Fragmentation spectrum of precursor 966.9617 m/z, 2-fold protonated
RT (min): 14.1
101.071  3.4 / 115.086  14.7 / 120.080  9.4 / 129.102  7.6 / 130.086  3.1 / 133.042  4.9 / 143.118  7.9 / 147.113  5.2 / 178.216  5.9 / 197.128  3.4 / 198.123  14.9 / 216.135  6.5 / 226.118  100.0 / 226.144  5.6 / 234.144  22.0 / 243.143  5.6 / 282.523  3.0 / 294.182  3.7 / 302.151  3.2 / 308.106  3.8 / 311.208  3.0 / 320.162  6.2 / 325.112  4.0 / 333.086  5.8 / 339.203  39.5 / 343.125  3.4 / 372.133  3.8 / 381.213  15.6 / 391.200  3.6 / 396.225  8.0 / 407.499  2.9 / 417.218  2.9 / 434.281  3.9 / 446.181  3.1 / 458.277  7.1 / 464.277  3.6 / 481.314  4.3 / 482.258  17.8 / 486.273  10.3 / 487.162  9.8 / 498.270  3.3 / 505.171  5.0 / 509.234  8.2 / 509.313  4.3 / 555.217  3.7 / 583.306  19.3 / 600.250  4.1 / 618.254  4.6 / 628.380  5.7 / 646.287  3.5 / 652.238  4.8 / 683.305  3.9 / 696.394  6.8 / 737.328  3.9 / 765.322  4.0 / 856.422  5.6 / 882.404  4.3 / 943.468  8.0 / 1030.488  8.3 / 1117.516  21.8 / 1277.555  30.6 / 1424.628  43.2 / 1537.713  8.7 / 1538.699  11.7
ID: GLPQLFC(+57.02)SSSC(+57.02)LTTFSK
Reliability: 0.99
Close rivals: none
Mods: carbamidomethylation on C7 and carbamidomethylation on C11
Formula: C84H133N21O27S2
Calculated monoisotopic mass: 1931.9121 Da
Precursor error: -1.7 ppm
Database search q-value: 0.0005
Order not shown by the fragments: G1-Q4
What each peak is:
101.071	immonium Q
120.080	immonium F
129.102	y1-H2O
130.086	y1-NH3
133.042	immonium C(cam)
143.118	a2
147.113	y1
198.123	internal PQ-CO
216.135	y2-H2O
226.118	internal PQ
234.144	y2
308.106	internal FC(+57.02)
339.203	internal LPQ
381.213	y3
396.225	b4
481.314	a5
482.258	y4
486.273	internal PQLF
509.313	b5
583.306	y5
696.394	y6
856.422	y7
943.468	y8
1030.488	y9
1117.516	y10
1277.555	y11
1424.628	y12
1537.713	y13

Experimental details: Peptides were generated by digestion with trypsin. Data acquired on Orbitrap Fusion Lumos.